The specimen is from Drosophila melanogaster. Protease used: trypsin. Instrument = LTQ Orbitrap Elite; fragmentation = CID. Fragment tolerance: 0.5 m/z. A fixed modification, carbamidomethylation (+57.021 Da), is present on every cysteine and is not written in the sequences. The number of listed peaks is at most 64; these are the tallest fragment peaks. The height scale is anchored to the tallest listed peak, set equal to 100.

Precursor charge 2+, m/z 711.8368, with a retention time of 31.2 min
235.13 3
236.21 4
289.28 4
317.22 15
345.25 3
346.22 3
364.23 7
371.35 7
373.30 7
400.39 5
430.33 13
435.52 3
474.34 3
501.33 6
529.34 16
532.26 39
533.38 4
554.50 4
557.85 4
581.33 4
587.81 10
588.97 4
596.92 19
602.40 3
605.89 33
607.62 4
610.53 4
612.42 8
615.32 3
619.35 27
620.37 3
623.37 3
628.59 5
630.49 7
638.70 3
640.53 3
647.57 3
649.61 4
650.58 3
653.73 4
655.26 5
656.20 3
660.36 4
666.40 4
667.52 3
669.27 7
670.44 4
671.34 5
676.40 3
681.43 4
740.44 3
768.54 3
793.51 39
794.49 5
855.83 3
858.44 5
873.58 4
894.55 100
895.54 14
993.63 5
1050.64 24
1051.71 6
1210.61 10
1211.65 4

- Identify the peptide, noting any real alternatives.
  LVCGVTSSSPACGK
Reliability: 0.99

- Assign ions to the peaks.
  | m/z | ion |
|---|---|
| 894.55 | y9 |
| 793.51 | y8 |
| 532.26 | y5 |
| 605.89 | y12²⁺ |
| 619.35 | y6 |
| 1050.64 | y11 |
| 596.92 | y12-H2O²⁺ |
| 529.34 | b5 |
| 895.54 | y9 iso1 |
| 430.33 | b4 |
| 1210.61 | y12 |
| 612.42 | b6-H2O |
| 364.23 | y3 |
| 373.30 | b3 |
| 630.49 | b6 |
| 501.33 | a5 |
| 1051.71 | y11 iso1 |
| 794.49 | y8 iso1 |
| 993.63 | y10 |
| 873.58 | b9-H2O |
| 1211.65 | y12 iso1 |
| 533.38 | y5 iso1 |
| 346.22 | y3-H2O |
| 620.37 | y6 iso1 |
| 345.25 | a3 |